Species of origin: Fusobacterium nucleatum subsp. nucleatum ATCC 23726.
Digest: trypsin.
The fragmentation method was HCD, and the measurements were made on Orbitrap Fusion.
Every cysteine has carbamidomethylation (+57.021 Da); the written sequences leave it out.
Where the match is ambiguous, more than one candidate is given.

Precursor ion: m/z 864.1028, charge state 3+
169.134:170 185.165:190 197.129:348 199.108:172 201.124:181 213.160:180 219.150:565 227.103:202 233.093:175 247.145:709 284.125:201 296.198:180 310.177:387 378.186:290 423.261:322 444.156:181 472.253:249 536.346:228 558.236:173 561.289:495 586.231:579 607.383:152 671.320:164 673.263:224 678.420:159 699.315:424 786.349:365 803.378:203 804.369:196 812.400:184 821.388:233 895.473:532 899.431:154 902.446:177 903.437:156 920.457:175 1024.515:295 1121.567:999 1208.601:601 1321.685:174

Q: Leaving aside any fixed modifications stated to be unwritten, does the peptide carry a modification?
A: No, none.

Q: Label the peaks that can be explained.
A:
  310.177 y2
  423.261 y3
  536.346 y4
  607.383 y5
  678.420 y6
  895.473 y8
  1024.515 y9
  1121.567 y10
  561.289 y10^2
  1208.601 y11
  1321.685 y12
  247.145 b2
  378.186 b3
  821.388 b7
  920.457 b8
  803.378 b7-18
  804.369 b7-17
  902.446 b8-18
  903.437 b8-17
  219.150 a2
  185.165 internal VI-28
  199.108 internal PE-28
  201.124 internal IS
  213.160 internal VI
  227.103 internal PE
  284.125 internal PEG
  444.156 internal PEGC
  586.231 internal PEGCAA

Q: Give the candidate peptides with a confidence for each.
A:
- VFMLENSVYSVISPEGCAAILYK | secure, 99%

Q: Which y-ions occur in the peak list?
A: y2, y3, y4, y5, y6, y8, y9, y10, y11 and y12.

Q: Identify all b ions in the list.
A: b2, b3, b7 and b8.

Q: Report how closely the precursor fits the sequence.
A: That is an error of +0.3 ppm, since the calculated m/z is 864.1026.

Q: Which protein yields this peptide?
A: Acetyl-coenzyme A carboxylase carboxyl transferase subunit alpha (accA, Q8RG99), residues 209 to 231.